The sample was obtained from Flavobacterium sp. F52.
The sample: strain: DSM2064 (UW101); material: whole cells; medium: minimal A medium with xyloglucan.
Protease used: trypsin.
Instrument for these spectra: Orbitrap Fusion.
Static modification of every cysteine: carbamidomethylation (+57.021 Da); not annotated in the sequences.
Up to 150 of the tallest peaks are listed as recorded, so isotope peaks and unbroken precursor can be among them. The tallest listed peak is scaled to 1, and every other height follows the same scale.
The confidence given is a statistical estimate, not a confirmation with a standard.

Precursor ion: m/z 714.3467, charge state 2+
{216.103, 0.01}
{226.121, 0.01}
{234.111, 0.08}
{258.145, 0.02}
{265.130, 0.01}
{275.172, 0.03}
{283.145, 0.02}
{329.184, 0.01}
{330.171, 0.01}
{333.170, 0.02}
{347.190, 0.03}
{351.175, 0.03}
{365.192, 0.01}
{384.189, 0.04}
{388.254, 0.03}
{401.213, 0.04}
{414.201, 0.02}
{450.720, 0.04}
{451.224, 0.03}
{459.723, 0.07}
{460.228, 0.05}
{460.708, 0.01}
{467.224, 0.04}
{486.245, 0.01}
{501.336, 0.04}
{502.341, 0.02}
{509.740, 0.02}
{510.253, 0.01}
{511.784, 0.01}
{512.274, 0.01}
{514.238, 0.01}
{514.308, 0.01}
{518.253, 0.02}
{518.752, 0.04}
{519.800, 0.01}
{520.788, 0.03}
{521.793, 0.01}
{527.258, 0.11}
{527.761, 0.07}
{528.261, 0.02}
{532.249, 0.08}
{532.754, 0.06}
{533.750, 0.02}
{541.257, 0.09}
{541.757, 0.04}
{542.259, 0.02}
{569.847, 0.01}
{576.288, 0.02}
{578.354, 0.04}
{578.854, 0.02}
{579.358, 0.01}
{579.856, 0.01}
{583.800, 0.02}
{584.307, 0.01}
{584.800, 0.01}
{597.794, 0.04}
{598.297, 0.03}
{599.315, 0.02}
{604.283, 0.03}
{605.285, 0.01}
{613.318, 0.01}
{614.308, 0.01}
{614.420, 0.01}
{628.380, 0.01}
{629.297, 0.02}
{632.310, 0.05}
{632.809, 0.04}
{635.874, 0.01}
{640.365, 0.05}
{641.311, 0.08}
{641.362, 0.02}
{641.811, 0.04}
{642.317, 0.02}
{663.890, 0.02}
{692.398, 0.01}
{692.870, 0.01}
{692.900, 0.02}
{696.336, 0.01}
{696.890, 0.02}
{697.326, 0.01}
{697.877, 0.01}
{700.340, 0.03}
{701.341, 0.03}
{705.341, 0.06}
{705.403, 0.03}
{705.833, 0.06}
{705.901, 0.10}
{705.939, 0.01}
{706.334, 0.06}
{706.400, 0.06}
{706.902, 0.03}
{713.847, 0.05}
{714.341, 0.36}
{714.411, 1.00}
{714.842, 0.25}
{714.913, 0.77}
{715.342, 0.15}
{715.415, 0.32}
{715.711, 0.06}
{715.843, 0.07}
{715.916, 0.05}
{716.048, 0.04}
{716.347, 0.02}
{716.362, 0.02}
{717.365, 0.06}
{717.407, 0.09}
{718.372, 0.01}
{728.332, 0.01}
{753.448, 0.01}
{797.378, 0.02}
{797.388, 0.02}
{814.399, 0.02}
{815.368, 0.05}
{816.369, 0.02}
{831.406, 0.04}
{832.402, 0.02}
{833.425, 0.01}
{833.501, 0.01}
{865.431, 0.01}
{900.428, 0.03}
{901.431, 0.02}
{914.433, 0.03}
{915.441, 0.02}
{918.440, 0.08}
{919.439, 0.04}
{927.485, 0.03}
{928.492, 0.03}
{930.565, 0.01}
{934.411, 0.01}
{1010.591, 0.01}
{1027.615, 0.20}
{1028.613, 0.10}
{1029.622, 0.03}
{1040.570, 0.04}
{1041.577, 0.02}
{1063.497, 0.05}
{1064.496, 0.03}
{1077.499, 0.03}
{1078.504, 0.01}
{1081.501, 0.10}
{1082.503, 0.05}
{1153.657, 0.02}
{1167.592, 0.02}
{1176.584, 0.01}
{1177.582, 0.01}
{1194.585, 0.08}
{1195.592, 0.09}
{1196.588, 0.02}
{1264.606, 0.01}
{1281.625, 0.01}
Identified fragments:
234.111: y2
347.190: y3
510.253: y4
467.224: b4
604.283: b5
717.365: b6
831.406: b7
918.440: b8
459.723: b8(2+)
1081.501: b9
541.257: b9(2+)
1194.585: b10
597.794: b10(2+)
1281.625: b11
641.311: b11(2+)
329.184: y3-H2O
900.428: b8-H2O
450.720: b8-H2O(2+)
1063.497: b9-H2O
532.249: b9-H2O(2+)
1176.584: b10-H2O
1264.606: b11-NH3
632.310: b11-H2O(2+)
576.288: a5
705.341: parent-H2O(2+)
705.833: parent-NH3(2+)
714.341: parent(2+)
365.192: int HLN
451.224: b8-H2O(2+) 13C
460.228: b8(2+) 13C
532.754: b9-H2O(2+) 13C
541.757: b9(2+) 13C
542.259: b9(2+) 13C2
598.297: b10(2+) 13C
605.285: b5 13C
632.809: b11-H2O(2+) 13C
641.811: b11(2+) 13C
642.317: b11(2+) 13C2
706.334: parent-NH3(2+) 13C
714.842: parent(2+) 13C
715.342: parent(2+) 13C2
715.843: parent(2+) 13C3
718.372: b6 13C
832.402: b7 13C
901.431: b8-H2O 13C
919.439: b8 13C
1064.496: b9-H2O 13C
1082.503: b9 13C
1177.582: b10-H2O 13C
1195.592: b10 13C
1196.588: b10 13C2
Best hit: DTIHHLNSYISQ
How sure: 99%
Mods: none; Precursor error: -3.7 ppm; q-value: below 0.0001; Observed mass: 1426.679 Da